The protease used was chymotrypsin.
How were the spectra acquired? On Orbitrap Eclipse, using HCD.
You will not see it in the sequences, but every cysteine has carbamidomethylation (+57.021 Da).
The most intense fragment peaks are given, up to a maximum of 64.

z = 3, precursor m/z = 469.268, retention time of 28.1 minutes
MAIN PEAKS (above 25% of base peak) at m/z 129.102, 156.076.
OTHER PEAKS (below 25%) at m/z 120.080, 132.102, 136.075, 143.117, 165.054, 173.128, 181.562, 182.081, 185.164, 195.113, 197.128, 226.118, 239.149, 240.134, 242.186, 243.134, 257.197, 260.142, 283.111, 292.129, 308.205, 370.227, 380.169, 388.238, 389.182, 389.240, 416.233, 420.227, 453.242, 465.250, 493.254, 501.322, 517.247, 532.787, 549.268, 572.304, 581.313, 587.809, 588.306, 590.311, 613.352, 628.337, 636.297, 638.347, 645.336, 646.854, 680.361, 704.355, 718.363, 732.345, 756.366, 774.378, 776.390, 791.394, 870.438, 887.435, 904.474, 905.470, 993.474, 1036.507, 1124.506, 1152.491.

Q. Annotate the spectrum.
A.
y1+ 132.102
y3+ 389.240
y5+ 680.361
y7+ 905.470
y7++ 453.242
y8+ 1036.507
y10++ 646.854
b2+ 242.186
b4+ 501.322
y2-H2O+ 243.134
y6-NH3+ 791.394
y10-NH3++ 638.347
int KKM 388.238
int PQY 389.182
int YQK 420.227
int YQKE 549.268
int PQYQK 645.336
int PQYQKE 774.378
imm. Y 136.075

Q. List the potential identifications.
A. {"LKKMPQYQKEL": "confident, 99%"}